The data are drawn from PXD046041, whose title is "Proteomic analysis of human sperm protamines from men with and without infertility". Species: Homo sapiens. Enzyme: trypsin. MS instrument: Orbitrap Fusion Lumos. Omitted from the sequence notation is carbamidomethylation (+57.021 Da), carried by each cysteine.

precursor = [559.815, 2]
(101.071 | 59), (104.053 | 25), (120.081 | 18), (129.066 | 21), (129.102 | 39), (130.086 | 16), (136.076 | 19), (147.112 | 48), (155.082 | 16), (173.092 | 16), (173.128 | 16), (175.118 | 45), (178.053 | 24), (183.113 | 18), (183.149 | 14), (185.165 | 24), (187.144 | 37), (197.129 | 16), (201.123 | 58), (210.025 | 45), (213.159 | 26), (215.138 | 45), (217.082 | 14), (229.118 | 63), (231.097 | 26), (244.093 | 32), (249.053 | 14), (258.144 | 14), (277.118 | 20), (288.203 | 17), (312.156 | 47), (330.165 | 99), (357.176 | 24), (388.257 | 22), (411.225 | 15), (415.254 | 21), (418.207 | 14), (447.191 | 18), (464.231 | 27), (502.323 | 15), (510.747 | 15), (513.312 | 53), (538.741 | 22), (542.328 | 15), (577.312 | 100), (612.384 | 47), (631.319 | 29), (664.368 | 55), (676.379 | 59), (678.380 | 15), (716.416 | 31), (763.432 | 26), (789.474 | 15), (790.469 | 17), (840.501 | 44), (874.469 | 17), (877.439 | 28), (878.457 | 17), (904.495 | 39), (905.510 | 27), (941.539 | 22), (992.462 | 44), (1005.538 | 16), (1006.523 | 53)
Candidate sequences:
1) LTN[Deamidated]LVIAM[Oxidation]AR - 99%
Chemical formula: C48H87N13O15S
Intensity explained: 35%
Bond coverage: 7 of 9
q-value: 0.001
Protein's organism: Homo sapiens
Stretches of unproven order: A7-A9
Labelled peaks: 104.053 imm. M | 175.118 y1 | 187.144 a2 | 197.129 b2-H2O | 215.138 b2 | 312.156 b3-H2O | 330.165 b3 | 464.231 y4 | 513.312 y5-CH4SO | 577.312 y5 | 612.384 y6-CH4SO | 676.379 y6 | 789.474 y7 | 904.495 y8 | 941.539 y9-CH4SO | 1005.538 y9